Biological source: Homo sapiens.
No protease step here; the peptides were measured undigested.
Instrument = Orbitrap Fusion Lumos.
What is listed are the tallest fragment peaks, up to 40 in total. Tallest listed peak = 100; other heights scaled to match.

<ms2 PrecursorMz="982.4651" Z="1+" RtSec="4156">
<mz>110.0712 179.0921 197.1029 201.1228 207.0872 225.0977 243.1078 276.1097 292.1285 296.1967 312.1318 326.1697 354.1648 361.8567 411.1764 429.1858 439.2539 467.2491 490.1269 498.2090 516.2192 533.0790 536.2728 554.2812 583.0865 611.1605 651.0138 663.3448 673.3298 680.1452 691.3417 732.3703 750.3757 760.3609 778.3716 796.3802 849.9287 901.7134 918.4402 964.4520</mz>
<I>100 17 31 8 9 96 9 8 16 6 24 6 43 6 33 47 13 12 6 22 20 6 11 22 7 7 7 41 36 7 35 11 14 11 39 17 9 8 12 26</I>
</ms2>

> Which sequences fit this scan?
(pyro)-QELLSHSW, probability 0.99

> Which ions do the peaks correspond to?
292.1285 y2 +SW, 429.1858 y3 +H, 516.2192 y4 +S, 354.1648 b3 +(pyro)-QEL, 467.2491 b4 +L, 554.2812 b5 +S, 691.3417 b6 +H, 778.3716 b7 +S, 411.1764 y3-18, 498.2090 y4-18, 536.2728 b5-18, 673.3298 b6-18, 760.3609 b7-18, 326.1697 a3, 439.2539 a4, 663.3448 a6, 750.3757 a7, 964.4520 p-18, 197.1029 internal SH-28, 201.1228 internal LS, 207.0872 internal SH-18, 225.0977 internal SH, 312.1318 internal SHS, 110.0712 Imm-H